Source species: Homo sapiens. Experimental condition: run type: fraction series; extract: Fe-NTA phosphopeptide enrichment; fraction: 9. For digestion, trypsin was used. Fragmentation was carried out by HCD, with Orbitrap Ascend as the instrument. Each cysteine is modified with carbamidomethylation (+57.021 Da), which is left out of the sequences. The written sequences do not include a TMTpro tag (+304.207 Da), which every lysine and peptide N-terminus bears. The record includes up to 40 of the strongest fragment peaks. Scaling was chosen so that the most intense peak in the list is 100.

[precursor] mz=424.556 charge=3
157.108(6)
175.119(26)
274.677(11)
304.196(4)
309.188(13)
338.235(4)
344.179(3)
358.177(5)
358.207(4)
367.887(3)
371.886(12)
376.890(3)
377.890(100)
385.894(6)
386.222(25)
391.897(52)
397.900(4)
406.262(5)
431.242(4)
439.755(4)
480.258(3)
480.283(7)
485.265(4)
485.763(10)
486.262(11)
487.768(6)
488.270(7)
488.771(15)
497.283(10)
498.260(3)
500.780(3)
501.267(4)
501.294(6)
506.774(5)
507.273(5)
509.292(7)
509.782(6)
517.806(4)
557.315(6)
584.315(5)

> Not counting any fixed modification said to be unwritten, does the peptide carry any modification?
Yes. Modification(s): phosphorylation on S3.

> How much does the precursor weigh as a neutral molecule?
A neutral mass of 1270.646 Da follows from (m/z − 1.00728) × 3.

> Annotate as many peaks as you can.
y1 +R at 175.119; y4 +PER at 557.315; b2++ +SR at 274.677; b3++ +S[Phospho] at 358.177; y1-H2O at 157.108; b3-H3PO4++ at 309.188; precursor-H3PO4+++ at 391.897

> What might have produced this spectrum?
SRS[Phospho]PERR, probability 85%